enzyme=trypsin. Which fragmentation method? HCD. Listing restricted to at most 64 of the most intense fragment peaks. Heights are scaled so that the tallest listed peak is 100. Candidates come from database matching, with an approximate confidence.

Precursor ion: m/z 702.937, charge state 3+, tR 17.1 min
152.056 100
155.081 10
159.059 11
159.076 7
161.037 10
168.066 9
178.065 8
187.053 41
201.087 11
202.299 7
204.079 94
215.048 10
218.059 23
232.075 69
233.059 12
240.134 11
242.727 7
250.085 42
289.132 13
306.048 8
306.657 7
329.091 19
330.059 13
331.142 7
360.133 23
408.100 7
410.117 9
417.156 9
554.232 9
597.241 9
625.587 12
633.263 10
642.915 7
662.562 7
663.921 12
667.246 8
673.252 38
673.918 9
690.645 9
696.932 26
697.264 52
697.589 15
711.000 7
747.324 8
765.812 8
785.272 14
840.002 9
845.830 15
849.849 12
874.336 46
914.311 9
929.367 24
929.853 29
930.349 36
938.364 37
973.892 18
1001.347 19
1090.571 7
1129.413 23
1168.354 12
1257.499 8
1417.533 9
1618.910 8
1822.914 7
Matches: {"C(cam)AQGC(cam)IC(cam)KGASEKC(cam)SC(cam)C(cam)A": "99%"}
Mods: carbamidomethylation on C1, carbamidomethylation on C5, carbamidomethylation on C7, carbamidomethylation on C14, carbamidomethylation on C16 and carbamidomethylation on C17
Chemical formula: C77H131N27O30S6
Monoisotopic mass: 2105.7879 Da
Share of listed intensity explained: 58%
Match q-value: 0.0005
Order taken from the database: G9-A10, K13-S15, C17-A18
Fragment matches: {"int AS": 159.08, "a2": 204.08, "int GC(cam)": 218.06, "b2": 232.08, "y2": 250.09, "int C(cam)K": 289.13, "int GC(cam)I": 331.14, "b3": 360.13, "int C(cam)SC(cam)": 408.10, "y3": 410.12, "b4": 417.16, "b11²⁺": 597.24, "parent-H2O³⁺": 696.93, "parent-NH3³⁺": 697.26, "y13²⁺": 765.81, "y6": 785.27, "y14²⁺": 845.83, "y15²⁺": 874.34, "y7": 914.31, "b16²⁺": 929.37, "y16-NH3²⁺": 929.85, "y16-NH3²⁺ isotope": 930.35, "y16²⁺": 938.36, "y17²⁺": 973.89, "y8": 1001.35, "y10": 1129.41, "y11": 1257.50, "y12": 1417.53}